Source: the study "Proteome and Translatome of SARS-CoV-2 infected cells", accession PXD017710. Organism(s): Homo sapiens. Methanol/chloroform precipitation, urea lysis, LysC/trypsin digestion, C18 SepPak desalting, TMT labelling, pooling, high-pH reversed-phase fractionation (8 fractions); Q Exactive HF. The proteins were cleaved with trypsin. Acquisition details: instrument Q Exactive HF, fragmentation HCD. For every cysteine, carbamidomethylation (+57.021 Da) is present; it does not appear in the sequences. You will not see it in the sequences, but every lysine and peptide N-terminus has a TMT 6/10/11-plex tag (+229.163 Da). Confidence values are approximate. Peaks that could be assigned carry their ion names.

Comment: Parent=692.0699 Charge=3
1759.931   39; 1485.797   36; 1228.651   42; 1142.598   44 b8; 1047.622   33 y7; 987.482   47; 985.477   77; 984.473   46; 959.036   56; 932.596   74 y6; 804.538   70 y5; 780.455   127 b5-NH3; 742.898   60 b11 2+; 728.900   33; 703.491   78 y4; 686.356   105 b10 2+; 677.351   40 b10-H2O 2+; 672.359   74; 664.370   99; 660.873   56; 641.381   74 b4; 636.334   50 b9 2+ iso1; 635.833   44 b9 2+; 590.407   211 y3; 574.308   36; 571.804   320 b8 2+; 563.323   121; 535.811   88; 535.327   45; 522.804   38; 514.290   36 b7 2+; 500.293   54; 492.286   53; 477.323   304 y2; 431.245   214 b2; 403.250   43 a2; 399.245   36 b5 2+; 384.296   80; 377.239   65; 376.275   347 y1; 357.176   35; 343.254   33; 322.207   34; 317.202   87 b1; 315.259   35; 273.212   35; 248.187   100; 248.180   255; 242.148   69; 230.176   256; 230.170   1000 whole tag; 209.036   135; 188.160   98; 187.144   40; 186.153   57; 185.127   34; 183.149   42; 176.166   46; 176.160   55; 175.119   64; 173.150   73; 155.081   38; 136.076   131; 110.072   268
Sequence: SNPLRTEDQTLITK
ID confidence: 99%
Could also be: none
Mods: only the fixed ones
Elemental formula: C84[13C]8H158N22[15N]2O29
Monoisotopic mass: 2073.1836 Da
Error: +2.1 ppm
Share of listed intensity explained: 52%
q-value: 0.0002
Organism: Homo sapiens
Observed mass: 2073.188 Da
Stretches of unproven order: P3-L4, T6-E7